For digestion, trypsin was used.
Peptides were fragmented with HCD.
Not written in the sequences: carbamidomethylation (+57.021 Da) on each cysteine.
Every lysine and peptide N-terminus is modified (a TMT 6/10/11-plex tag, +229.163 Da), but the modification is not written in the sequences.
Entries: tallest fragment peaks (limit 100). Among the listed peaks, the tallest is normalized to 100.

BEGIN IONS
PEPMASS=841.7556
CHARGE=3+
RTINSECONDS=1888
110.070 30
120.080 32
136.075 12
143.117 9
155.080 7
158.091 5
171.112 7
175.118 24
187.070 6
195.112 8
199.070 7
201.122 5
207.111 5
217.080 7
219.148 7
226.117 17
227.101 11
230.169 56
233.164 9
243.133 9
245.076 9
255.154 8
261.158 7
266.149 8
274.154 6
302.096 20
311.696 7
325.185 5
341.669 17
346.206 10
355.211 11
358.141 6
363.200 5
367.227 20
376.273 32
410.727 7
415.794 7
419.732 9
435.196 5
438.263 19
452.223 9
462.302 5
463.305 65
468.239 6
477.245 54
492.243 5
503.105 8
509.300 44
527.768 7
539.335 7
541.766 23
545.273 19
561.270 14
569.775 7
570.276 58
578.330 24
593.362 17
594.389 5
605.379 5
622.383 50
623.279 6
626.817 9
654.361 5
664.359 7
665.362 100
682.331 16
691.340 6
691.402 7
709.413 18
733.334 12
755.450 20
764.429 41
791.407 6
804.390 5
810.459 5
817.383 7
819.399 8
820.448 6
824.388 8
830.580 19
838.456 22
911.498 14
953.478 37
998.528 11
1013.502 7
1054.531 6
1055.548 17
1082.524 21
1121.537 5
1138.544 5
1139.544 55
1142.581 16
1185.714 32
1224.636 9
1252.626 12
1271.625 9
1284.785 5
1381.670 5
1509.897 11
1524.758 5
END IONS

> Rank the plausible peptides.
HAALSEDEGLESGSFVSDSK (almost certain)

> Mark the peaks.
- 665.36: y4
- 463.31: y2
- 570.28: b9++
- 230.17: cleaved tag
- 1139.54: b9
- 477.25: b7++
- 622.38: b4
- 509.30: b3
- 764.43: y5
- 953.48: b7
- 120.08: imm F
- 376.27: y1
- 110.07: imm H
- 578.33: y3
- 541.77: b8++
- 838.46: b6
- 1082.52: b8
- 367.23: b1
- 302.10: internal-DEG
- 438.26: b2
- 709.41: b5
- 1055.55: y8
- 682.33: b11-H2O++
- 1142.58: y9
- 561.27: b9-H2O++
- 911.50: y6
- 1252.63: b10
- 998.53: y7
- 355.21: b5++
- 346.21: b5-H2O++
- 245.08: internal-ED
- 143.12: internal-GL-CO
- 243.13: internal-LE
- 1224.64: a10
- 419.73: b6++
- 626.82: b10++
- 1271.63: y10
- 255.15: b3++
- 311.70: b4++
- 410.73: b6-H2O++
- 217.08: internal-SE
- 199.07: internal-SE-H2O
- 171.11: internal-GL
- 691.40: b5-H2O
- 1054.53: a8
- 187.07: internal-EG
- 468.24: b7-H2O++
- 691.34: b11++
- 820.45: b6-H2O
- 810.46: a6
- 1381.67: b11
- 594.39: a4
- 201.12: internal-LS
- 1121.54: b9-H2O

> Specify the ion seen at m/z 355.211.
m/z 355.211 is b5++: the first 5 residues (HAALS), charge 2+.